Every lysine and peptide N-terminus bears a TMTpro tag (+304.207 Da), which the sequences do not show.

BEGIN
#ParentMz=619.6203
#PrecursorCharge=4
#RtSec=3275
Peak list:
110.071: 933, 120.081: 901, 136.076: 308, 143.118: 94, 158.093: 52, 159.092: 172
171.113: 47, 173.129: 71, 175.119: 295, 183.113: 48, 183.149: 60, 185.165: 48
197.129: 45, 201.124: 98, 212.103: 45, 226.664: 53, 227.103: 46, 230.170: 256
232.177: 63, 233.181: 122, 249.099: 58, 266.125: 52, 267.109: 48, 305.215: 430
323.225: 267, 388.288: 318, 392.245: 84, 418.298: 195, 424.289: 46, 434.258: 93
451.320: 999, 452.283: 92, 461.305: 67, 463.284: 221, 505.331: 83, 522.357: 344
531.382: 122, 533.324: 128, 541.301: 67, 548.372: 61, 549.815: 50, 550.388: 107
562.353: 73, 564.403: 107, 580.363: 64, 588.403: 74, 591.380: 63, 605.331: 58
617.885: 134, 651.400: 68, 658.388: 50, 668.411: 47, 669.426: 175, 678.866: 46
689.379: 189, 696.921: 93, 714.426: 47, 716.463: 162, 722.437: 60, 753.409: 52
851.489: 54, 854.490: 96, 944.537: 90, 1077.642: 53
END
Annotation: 451.320 y1+; 522.357 y2+; 669.426 y3+; 392.245 b1+; 463.284 b2+; 689.379 b4+; 617.885 b6++; 668.411 b7++; 696.921 b8++; 854.490 b11++; 505.331 y2-NH3+; 591.380 internal-KTG; 120.081 imm F; 305.215 tag ion
Top hit: SAPELKTGISDVFAK
Estimated probability: 0.99
Precursor mass error: -1.8 ppm
Share of listed intensity explained: 40%
Protein: Nucleolin (NCL, P19338)
Protein positions: 319-333
Measured neutral mass: 2474.452 Da
Order not shown by the fragments: P3-E4, L5-K6, I9-D11

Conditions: The sample analysed here came from Homo sapiens. Recorded for this sample: strain: LNCaP; material: nuclear lysate. Cleaved with trypsin. For these measurements the instrument was Orbitrap Exploris 480 and fragmentation was done by HCD.